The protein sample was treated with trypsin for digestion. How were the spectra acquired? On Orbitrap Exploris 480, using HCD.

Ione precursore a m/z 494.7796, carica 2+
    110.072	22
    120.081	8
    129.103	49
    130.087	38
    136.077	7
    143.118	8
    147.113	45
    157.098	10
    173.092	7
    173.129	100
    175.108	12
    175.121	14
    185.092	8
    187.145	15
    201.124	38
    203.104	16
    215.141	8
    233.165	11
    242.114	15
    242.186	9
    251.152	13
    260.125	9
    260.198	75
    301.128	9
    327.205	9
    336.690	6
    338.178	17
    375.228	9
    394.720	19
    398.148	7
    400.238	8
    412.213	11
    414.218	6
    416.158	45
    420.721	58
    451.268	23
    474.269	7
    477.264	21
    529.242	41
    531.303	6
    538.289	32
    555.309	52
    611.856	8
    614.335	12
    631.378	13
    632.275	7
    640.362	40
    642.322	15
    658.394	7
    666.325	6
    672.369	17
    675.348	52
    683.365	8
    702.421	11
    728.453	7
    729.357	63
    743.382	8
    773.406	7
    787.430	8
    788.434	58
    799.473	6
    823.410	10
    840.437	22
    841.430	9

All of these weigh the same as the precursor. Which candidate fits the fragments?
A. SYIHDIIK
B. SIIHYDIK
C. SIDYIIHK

SIIHYDIK, labeled B.

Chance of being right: 99%
Fragment ions: 173.13 a2, 260.20 y2, 729.36 b6, 788.43 y6, 675.35 y5, 129.10 y1-H2O, 416.16 int HYD, 147.11 y1, 529.24 int IHYD, 201.12 b2, 130.09 y1-NH3, 538.29 y4, 451.27 b4, 110.07 imm H, 394.72 y6^2+, 338.18 y5^2+, 251.15 int IH, 614.34 b5, 301.13 int HY, 375.23 y3, 242.19 y2-H2O, 136.08 imm Y, 414.22 int IHY
Probably co-isolated: TTGIGVLPPDEARR (3+), giving 175.12 y1, 203.10 b2, 260.13 b3, 531.30 y4, 743.38 y6, 840.44 y7